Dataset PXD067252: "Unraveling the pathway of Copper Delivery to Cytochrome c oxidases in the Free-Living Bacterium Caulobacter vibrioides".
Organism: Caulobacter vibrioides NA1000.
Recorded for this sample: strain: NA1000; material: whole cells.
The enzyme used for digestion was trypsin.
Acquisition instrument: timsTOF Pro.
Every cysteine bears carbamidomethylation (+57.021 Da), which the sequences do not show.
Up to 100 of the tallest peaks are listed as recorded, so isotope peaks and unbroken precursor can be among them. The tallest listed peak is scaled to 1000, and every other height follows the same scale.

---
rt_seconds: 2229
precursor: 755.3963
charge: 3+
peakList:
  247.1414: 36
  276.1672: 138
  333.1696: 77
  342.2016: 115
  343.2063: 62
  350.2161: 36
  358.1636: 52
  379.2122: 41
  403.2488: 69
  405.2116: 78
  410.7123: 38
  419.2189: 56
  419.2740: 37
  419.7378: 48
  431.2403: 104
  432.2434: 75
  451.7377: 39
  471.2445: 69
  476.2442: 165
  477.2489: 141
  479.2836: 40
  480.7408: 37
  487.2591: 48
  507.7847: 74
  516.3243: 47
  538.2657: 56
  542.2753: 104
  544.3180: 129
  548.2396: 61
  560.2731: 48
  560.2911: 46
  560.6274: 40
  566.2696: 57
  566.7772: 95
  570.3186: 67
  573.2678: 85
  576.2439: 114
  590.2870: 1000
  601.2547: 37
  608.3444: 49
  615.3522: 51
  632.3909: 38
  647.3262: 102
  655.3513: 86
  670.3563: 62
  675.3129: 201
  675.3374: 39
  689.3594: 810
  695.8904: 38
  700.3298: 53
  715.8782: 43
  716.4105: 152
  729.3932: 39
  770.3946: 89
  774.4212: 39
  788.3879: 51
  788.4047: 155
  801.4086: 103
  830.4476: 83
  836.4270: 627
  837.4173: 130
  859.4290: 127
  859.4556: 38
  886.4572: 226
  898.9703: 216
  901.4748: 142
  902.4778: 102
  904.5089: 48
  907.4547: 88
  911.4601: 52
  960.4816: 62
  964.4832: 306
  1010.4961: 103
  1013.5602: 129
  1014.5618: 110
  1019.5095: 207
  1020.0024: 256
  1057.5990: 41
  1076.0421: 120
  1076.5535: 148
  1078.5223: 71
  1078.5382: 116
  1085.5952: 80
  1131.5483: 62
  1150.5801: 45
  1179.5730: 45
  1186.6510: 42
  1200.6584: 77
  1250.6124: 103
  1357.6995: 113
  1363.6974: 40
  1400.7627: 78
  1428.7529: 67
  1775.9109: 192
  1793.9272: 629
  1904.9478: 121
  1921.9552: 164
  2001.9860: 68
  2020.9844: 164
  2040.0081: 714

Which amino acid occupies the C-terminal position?
R, arginine.

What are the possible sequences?
LLDEPPHVLATGGGAFVNAETR (confident)

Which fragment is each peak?
590.2870 y5
689.3594 y6
1793.9272 y18
836.4270 y7
964.4832 y9
1020.0024 y20^2+ M+1
886.4572 b18-NH3^2+
1019.5095 y20^2+
1775.9109 y18-H2O
476.2442 y4
2020.9844 y20-NH3
788.4047 b16^2+
901.4748 b8
276.1672 y2
1904.9478 y19-H2O
1076.0421 y21^2+
342.2016 b3
1357.6995 b14
431.2403 int(PPHV)
1010.4961 y20-H2O^2+
1250.6124 y13
902.4778 b8 M+1
907.4547 y8
573.2678 y5-NH3
1085.5952 b10
405.2116 y3
507.7847 b9^2+
1078.5223 y11
471.2445 b4
1428.7529 b15
670.3563 b14-H2O^2+
358.1636 int(LDE)
1179.5730 y12
1186.6510 b11
1057.5990 a10
1363.6974 y14
247.1414 int(FV)
350.2161 int(HVL)